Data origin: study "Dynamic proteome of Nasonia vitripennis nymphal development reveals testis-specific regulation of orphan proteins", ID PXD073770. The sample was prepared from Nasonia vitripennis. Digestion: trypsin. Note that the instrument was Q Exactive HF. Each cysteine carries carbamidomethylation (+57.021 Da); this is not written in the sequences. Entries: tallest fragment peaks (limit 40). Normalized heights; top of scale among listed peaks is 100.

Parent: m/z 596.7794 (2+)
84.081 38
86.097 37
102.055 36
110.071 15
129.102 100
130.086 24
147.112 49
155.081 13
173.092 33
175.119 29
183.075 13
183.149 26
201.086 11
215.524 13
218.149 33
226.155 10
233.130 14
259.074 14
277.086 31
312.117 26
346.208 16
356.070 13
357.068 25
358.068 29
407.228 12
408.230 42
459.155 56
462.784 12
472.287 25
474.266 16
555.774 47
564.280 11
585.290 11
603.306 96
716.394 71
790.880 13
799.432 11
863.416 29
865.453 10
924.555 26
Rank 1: EAEM(+15.99)IEQQAK 99%
Modifications: oxidation on M4 | Chemical formula: C48H81N13O20S | Theoretical neutral mass: 1191.5442 Da | Precursor error: +0.1 ppm | Intensity explained: 65% | Observed mass: 1191.544 Da | Residues whose order the peaks leave open: E1-A2
What each peak is: y1-H2O 129.102 | y5 603.306 | y6 716.394 | b4-H2O 459.155 | y1 147.112 | immonium K-NH3 84.081 | immonium L/I 86.097 | a1 102.055 | y2 218.149 | a2 173.092 | internal EM(+15.99) 277.086 | y7 863.416 | b3-H2O 312.117 | y1-NH3 130.086 | y4 474.266 | y3 346.208 | internal EM(+15.99)-H2O 259.074 | b2-H2O 183.075 | b2 201.086 | y7-CH4SO 799.432